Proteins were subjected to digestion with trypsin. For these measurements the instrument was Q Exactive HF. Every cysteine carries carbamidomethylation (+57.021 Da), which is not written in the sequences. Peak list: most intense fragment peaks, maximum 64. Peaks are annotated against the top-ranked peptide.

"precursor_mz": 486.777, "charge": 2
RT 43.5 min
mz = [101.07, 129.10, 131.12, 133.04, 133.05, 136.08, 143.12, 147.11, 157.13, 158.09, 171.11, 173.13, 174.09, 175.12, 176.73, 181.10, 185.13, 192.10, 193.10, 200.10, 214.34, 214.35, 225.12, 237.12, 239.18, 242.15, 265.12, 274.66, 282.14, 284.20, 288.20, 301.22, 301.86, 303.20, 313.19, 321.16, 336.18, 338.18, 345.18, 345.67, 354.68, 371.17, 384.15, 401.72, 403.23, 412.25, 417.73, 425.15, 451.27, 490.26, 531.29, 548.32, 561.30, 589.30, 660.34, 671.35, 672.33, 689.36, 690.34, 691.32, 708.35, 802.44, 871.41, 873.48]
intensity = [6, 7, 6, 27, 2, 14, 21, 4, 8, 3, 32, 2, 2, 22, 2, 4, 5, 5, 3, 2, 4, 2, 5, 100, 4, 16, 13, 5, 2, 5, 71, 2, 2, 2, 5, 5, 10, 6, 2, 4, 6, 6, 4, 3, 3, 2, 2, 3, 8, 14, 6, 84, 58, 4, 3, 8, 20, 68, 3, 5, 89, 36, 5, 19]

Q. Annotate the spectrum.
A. y1 at 175.12, y2 at 288.20, y3 at 403.23, y4 at 490.26, y5 at 561.30, y6 at 689.36, y6(2+) at 345.18, y7 at 802.44, y7(2+) at 401.72, y8 at 873.48, b2 at 171.11, b3 at 284.20, b4 at 412.25, y1-NH3 at 158.09, y4-NH3(2+) at 237.12, y6-H2O at 671.35, y6-NH3 at 672.33, y6-H2O(2+) at 336.18, a2 at 143.12, AI-CO internal at 157.13, AI internal at 185.13, QA internal at 200.10, IQ internal at 242.15, AIQ internal at 313.19, Q immonium at 101.07

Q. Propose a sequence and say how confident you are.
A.
  VAIQASDIR: secure

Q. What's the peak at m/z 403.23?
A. The signal at m/z 403.23 is annotated y3: the last 3 residues (DIR), charge 1+.